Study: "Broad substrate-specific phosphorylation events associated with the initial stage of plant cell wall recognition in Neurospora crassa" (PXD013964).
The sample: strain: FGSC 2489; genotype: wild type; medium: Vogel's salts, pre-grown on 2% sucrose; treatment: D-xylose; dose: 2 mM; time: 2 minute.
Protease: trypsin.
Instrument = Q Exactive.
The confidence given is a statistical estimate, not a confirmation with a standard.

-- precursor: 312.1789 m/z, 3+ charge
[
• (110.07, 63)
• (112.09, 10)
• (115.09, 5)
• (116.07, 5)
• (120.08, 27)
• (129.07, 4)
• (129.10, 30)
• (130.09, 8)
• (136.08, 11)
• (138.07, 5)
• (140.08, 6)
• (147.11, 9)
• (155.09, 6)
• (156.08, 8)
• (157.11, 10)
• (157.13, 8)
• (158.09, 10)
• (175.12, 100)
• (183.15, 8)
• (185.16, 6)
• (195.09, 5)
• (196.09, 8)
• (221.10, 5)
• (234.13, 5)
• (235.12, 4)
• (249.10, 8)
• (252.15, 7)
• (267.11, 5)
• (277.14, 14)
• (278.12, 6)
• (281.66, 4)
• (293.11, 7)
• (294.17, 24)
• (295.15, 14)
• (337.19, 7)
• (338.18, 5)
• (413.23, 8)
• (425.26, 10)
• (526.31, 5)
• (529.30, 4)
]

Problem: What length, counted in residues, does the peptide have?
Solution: The peptide has 7 residues.

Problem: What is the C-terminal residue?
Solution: R, arginine.

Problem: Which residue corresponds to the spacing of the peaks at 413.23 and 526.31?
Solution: It works out to 113.08, which fits leucine or isoleucine (L/I) (residue mass 113.08).

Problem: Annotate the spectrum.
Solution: 175.12 (y1 +R) | 338.18 (y2 +Y) | 413.23 (b3 +QQR) | 526.31 (b4 +I) | 157.11 (y1-H2O) | 158.09 (y1-NH3) | 112.09 (imm(R-NH3)) | 136.08 (imm(Y))

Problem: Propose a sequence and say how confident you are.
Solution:
* QQRIAYR, probability 0.90
* QQRLAYR, probability 0.10
The sequence fits with Ile and with Leu.

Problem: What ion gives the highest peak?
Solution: m/z 175.12: y1, the last residue (R), charge 1+.